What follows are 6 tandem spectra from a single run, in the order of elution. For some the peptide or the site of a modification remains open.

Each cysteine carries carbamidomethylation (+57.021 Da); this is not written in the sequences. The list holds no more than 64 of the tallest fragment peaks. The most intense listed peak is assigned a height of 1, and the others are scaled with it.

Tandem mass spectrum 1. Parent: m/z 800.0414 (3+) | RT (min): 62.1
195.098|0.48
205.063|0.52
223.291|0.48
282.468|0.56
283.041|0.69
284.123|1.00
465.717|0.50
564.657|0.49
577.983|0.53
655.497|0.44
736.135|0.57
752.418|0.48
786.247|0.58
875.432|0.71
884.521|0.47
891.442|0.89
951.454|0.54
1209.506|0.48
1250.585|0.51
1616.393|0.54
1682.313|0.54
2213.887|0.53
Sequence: GM[Oxidation]EPADPDAPVLAAGDPERTNMK (0.60)
Fragment annotation: 875.43 (y7), 891.44 (y17(2+)), 205.06 (b2)

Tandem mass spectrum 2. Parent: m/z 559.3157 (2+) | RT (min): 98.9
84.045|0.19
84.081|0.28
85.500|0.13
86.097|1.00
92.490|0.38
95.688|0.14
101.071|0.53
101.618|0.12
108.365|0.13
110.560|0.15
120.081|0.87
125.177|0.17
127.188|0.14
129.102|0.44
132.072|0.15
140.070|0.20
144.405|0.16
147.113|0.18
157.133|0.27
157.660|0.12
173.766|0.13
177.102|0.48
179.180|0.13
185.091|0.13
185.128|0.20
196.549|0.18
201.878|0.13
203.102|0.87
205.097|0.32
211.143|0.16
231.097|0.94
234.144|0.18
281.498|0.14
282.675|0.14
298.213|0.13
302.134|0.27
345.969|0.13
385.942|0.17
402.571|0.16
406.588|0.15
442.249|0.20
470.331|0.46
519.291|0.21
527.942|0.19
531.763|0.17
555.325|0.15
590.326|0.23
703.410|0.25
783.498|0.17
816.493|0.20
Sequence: TEALIAWVSK (0.99)
Fragment annotation: 147.11 (y1), 234.14 (y2), 519.29 (y4), 590.33 (y5), 703.41 (y6), 816.49 (y7), 231.10 (b2), 302.13 (b3), 129.10 (y1-18), 203.10 (a2), 298.21 (int ALI), 84.05 (imm(E-18)), 84.08 (imm(K-17)), 86.10 (imm(L/I))

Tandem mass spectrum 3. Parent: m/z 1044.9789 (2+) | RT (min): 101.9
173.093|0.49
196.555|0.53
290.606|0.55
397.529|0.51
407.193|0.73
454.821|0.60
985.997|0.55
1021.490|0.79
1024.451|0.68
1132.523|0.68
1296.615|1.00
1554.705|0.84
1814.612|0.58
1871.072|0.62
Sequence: DKYQEEFQNFQQELDK (0.90)
Fragment annotation: 1021.49 (y8), 1296.62 (y10), 1554.71 (y12), 407.19 (b3), 1132.52 (y9-17)

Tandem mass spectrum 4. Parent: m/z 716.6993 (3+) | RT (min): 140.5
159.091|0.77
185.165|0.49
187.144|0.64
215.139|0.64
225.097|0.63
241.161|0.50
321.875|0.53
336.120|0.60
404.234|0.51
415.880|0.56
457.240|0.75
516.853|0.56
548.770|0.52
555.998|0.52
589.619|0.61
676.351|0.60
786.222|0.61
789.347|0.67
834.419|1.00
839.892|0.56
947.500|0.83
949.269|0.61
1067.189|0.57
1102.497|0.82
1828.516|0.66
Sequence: AASGAVLSSGDWVLSAEELASK (0.60)
Fragment annotation: 676.35 (y6), 834.42 (y8), 947.50 (y9), 457.24 (b6), 159.09 (imm(W))

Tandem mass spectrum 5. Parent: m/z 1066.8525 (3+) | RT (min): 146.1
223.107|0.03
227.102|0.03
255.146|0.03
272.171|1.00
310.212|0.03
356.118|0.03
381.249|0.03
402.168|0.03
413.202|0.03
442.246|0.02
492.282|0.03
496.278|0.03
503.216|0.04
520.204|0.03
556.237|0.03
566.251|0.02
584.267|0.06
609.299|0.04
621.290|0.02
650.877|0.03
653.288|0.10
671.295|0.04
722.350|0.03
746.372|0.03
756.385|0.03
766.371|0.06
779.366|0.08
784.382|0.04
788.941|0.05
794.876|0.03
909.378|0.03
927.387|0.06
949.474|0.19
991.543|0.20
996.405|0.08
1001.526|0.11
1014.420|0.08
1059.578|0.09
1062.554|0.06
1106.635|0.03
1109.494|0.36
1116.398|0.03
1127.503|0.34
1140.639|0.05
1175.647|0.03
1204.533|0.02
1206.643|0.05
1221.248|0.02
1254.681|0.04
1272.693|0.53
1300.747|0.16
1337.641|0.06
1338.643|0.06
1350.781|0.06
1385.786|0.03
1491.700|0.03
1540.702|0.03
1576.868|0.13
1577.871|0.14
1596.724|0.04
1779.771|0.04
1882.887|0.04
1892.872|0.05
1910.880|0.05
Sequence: [Acetyl]-MDLTAESHSIP[Oxidation]LSDGNSIPLIGLGTYADPR (0.80); else [Acetyl]-MDLTAESHSIPLSDGNSIP[Oxidation]LIGLGTYADPR (0.10)
Fragment annotation (top candidate): 272.17 (y2), 621.29 (y5), 722.35 (y6), 779.37 (y7), 949.47 (y9), 1062.55 (y10), 1175.65 (y11), 1272.69 (y12), 1385.79 (y13), 402.17 (b3), 503.22 (b4), 927.39 (b8), 1014.42 (b9), 1127.50 (b10), 255.15 (y2-17), 1254.68 (y12-18), 556.24 (b5-18), 909.38 (b8-18), 996.41 (b9-18), 1109.49 (b10-18), 381.25 (int PLIG)

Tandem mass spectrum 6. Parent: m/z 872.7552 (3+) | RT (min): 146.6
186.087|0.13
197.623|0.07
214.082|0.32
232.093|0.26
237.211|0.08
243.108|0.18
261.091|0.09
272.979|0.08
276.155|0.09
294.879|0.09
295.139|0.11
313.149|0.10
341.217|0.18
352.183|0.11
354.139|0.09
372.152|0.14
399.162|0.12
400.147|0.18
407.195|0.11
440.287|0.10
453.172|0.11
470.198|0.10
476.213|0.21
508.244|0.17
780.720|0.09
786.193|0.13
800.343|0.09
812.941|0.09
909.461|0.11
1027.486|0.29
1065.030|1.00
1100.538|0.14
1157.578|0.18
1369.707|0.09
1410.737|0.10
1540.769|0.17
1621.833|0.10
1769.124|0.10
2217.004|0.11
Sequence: SSGANAPSQYITAALRDLYETMEK (0.90)
Fragment annotation: 276.16 (y2), 407.20 (y3), 508.24 (y4), 1540.77 (y13), 1065.03 (y18(2+)), 1100.54 (y19(2+)), 1157.58 (y20(2+)), 232.09 (b3), 800.34 (b9), 214.08 (b3-18), 399.16 (b5-18), 400.15 (b5-17), 470.20 (b6-18), 186.09 (int AN), 243.11 (int GAN), 261.09 (int ME), 295.14 (int PSQ-18), 313.15 (int PSQ), 476.21 (int PSQY)

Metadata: The sample was sourced from Sparus aurata. Label-free shotgun proteomics of gilthead seabream liver to characterise the hepatic stress response. Three separate trials (overcrowding, repeated net handling with air exposure, and hypoxia) each compared a control group with a challenged group in triplicate tanks, with two fish sampled per tank. Conditions of this sample: material: liver; trial: overcrowding; time: 54 days. Proteolysis: trypsin. Run on Q Exactive.